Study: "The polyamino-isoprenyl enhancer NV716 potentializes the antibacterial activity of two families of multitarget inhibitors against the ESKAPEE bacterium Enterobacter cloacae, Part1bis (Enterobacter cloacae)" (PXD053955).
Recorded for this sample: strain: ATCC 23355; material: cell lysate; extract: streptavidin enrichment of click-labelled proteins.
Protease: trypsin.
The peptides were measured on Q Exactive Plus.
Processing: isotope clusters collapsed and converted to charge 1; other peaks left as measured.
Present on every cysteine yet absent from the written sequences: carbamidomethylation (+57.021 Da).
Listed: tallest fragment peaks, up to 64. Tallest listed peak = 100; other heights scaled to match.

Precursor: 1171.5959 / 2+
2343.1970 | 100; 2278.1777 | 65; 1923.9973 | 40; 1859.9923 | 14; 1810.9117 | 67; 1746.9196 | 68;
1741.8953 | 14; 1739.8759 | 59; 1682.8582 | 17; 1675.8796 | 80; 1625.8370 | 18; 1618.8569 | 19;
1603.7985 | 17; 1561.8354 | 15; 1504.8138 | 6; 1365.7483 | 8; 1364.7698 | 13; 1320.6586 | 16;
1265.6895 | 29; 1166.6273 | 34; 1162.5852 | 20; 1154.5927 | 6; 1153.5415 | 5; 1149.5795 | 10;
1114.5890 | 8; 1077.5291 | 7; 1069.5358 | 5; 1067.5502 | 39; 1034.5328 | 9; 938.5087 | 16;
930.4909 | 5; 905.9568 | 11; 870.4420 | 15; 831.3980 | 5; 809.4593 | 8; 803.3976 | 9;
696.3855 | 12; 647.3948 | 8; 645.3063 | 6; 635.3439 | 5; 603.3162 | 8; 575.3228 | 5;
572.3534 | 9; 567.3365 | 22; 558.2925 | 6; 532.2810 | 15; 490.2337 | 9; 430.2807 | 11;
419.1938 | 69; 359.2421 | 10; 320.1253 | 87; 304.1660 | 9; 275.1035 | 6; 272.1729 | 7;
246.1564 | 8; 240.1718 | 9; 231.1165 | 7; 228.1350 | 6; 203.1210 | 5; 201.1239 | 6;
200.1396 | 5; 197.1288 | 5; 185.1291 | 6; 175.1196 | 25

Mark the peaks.
- y1, 175.12
- y2, 246.16
- y3, 359.24
- y4, 430.28
- y5, 567.34
- y6, 696.39
- y7, 809.46
- y8, 938.51
- y9, 1067.55
- y10, 1166.63
- y11, 1265.69
- y12, 1364.77
- y15, 1625.84
- y16, 1682.86
- y17, 1739.88
- y17++, 870.44
- y18, 1810.91
- y18++, 905.96
- y19, 1924.00
- b3, 320.13
- b4, 419.19
- b5, 532.28
- b6, 603.32
- b10, 831.40
- y10-NH3, 1149.58
- y14-CH4SO, 1504.81
- y15-CH4SO, 1561.84
- y16-CH4SO, 1618.86
- y17-CH4SO, 1675.88
- y18-CH4SO, 1746.92
- y19-CH4SO, 1859.99
- a6, 575.32
- precursor-H2O++, 1162.59
- internal IA, 185.13
- internal GFV, 304.17

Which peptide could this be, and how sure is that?
DGFVIAGGGGM[+15.9949]VVVEELEHALAR
Probability: 99%

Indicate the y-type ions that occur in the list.
y1, y2, y3, y4, y5, y6, y7, y8, y9, y10, y11, y12, y15, y16, y17, y18 and y19.

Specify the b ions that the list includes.
b3, b4, b5, b6 and b10.

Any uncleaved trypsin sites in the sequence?
None.